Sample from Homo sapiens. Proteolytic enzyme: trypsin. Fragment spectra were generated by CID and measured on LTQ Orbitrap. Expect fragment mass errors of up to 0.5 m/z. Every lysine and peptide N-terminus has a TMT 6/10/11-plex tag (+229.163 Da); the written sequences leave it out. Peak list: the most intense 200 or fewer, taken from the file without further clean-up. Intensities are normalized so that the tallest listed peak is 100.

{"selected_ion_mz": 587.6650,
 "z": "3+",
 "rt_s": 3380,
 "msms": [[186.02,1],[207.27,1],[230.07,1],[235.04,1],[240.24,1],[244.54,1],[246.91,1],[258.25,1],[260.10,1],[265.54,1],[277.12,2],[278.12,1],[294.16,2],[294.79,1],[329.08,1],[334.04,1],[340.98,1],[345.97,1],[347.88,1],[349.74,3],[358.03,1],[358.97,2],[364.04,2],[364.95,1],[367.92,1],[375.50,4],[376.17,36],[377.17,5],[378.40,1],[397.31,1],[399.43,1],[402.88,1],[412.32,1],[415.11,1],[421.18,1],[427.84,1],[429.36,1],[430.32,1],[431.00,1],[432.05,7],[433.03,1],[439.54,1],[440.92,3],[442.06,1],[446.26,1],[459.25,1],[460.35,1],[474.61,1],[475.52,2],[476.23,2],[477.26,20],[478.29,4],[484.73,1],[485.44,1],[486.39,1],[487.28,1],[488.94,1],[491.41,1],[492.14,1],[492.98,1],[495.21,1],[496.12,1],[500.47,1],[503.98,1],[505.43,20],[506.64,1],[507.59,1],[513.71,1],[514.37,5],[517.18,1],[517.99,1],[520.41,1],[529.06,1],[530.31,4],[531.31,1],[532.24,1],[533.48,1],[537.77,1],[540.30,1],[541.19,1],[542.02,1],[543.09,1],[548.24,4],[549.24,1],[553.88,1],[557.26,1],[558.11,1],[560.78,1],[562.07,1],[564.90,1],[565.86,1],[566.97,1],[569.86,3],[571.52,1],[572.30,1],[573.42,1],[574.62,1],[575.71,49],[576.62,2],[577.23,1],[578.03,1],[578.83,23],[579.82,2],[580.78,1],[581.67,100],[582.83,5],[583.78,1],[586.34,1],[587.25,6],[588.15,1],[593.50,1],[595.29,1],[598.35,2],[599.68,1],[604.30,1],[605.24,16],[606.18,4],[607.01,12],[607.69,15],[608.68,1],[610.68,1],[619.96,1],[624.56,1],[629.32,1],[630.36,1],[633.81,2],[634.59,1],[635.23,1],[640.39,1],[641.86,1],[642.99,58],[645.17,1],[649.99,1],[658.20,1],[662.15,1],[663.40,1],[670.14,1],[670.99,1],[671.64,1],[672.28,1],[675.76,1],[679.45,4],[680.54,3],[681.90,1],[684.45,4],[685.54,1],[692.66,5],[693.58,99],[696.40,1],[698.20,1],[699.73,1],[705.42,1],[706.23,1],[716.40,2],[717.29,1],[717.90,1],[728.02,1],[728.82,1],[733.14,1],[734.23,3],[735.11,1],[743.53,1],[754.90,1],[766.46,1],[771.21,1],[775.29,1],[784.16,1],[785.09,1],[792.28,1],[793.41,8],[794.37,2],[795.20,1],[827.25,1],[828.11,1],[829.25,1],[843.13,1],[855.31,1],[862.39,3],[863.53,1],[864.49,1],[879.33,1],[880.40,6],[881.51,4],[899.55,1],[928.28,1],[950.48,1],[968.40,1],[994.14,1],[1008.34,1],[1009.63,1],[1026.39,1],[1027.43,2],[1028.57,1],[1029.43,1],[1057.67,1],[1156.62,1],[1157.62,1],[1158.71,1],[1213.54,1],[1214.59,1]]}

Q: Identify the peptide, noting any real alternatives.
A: SLSYLSFEGATK
Est. probability: 99%
Alternatives: none in contention

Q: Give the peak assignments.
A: 376.17 (y1) | 477.26 (y2) | 548.24 (y3) | 605.24 (y4) | 734.23 (y5) | 793.41 (b5) | 880.40 (b6) | 514.37 (b7^2+) | 578.83 (b8^2+) | 607.69 (b9^2+) | 642.99 (b10^2+) | 693.58 (b11^2+) | 530.31 (y3-H2O) | 716.40 (y5-H2O) | 862.39 (b6-H2O) | 505.43 (b7-H2O^2+) | 569.86 (b8-H2O^2+) | 684.45 (b11-H2O^2+) | 581.67 (prec-H2O^3+) | 377.17 (y1 isotope) | 478.29 (y2 isotope) | 531.31 (y3-H2O isotope) | 549.24 (y3 isotope) | 606.18 (y4 isotope) | 717.29 (y5-H2O isotope) | 735.11 (y5 isotope) | 794.37 (b5 isotope) | 863.53 (b6-H2O isotope)

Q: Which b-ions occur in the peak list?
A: b5, b6, b7, b8, b9, b10 and b11.

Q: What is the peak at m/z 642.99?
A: What appears at m/z 642.99 is b10^2+, namely the first 10 residues (SLSYLSFEGA), charge 2+.